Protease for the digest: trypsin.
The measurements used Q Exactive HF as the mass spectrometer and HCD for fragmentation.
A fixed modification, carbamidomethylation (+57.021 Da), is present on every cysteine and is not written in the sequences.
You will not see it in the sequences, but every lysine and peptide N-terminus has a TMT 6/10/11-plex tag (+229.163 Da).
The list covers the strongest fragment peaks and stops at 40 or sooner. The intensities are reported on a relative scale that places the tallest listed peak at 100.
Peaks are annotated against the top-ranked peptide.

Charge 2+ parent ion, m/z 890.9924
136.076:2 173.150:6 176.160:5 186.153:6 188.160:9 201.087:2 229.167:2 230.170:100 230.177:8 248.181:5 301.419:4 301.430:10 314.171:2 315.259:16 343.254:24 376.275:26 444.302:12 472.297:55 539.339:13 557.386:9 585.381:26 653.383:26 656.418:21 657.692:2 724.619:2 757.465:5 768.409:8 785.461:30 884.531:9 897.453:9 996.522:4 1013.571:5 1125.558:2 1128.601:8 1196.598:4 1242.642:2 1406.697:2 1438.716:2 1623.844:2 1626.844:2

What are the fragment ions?
* 230.170 = whole tag
* 472.297 = b2
* 785.461 = b5
* 585.381 = b3
* 376.275 = y1
* 653.383 = y3
* 343.254 = b1
* 656.418 = b4
* 315.259 = a1
* 539.339 = y2
* 444.302 = a2
* 897.453 = y5
* 557.386 = a3
* 884.531 = b6
* 768.409 = y4
* 1128.601 = b8
* 757.465 = a5
* 1013.571 = b7
* 1196.598 = y8
* 996.522 = y6
* 136.076 = imm Y
* 314.171 = ELA internal
* 1242.642 = b9
* 1125.558 = y7
* 1438.716 = y10
* 201.087 = AE internal

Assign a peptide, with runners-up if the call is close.
* LELAEVEDNYK	99%

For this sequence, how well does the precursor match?
The theoretical m/z is 890.9903, which gives an error of +2.4 ppm.